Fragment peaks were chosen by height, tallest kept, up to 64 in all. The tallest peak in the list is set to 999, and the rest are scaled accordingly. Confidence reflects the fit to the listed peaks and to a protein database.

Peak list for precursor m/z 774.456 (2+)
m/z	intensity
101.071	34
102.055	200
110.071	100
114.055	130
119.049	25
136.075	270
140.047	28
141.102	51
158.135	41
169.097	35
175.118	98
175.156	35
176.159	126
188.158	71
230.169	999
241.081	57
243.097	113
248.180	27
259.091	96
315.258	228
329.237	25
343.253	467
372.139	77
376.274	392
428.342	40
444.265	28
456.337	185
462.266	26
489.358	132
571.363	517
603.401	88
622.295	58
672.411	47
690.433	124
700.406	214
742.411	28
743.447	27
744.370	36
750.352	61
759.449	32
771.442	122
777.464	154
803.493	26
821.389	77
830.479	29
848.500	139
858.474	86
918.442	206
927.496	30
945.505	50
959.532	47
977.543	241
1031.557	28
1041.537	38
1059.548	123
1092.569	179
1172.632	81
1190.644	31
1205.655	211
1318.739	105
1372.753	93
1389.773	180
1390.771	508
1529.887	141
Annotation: 102.055: Imm-E, 230.169: cleaved tag, 315.258: a1, 343.253: b1, 376.274: y1, 428.342: a2, 456.337: b2, 489.358: y2, 571.363: b3, 603.401: y3, 672.411: a4, 690.433: y4, 700.406: b4, 743.447: a5, 759.449: y5-18, 771.442: b5, 777.464: y5, 830.479: a6, 848.500: y6, 858.474: b6, 927.496: b7-18, 945.505: b7, 959.532: y7-18, 977.543: y7, 1031.557: a8, 1041.537: b8-18, 1059.548: b8, 1092.569: y8, 1172.632: b9, 1205.655: y9
Suggested sequence: [+229.1629]-LLDEASSNLK[+229.1629]
Reliability: confident, 99%
Next best: -
PTMs: a TMT 6/10/11-plex tag on the N-terminus and a TMT 6/10/11-plex tag on K10 | Molecular formula: C62[13C]8H120N14[15N]2O22 | Calculated monoisotopic mass: 1546.8972 Da | Matched intensity: 63% | Bond coverage: 9 of 9 | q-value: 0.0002 | Observed mass: 1546.897 Da | Residues whose order the peaks leave open: none

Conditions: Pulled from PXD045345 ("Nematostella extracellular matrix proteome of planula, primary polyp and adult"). The biological source of the sample is Nematostella vectensis. Sample conditions: material: decellularized mesoglea (extracellular matrix). Proteins were cut into peptides with trypsin. Measurements were performed with Q Exactive as the instrument.